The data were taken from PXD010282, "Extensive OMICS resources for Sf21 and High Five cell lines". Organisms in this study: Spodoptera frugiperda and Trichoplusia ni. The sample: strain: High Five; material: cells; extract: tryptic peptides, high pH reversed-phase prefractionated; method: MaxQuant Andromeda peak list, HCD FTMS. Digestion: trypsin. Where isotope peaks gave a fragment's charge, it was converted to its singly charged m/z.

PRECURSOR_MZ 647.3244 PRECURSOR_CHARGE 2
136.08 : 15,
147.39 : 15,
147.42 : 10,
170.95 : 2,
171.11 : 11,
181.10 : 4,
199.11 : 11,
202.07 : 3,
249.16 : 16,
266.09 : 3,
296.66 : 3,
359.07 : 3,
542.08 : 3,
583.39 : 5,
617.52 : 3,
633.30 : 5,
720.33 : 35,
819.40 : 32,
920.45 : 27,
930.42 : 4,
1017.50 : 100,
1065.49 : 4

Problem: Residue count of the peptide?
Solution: 11 residues.

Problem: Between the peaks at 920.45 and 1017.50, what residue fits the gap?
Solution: The spacing of 97.05 matches proline (P), whose residue mass is 97.05.

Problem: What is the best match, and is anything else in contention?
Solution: LYPTVSNENTR, confident, 99%

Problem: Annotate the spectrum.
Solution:
y9 1017.50
y6 720.33
y7 819.40
y8 920.45
a2 249.16
imm Y 136.08
internal PT-CO 171.11
internal PT 199.11
y5 633.30
internal PT-H2O 181.10

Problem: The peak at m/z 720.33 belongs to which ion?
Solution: The ion at m/z 720.33 is y6, corresponding to the last 6 residues (SNENTR), charge 1+.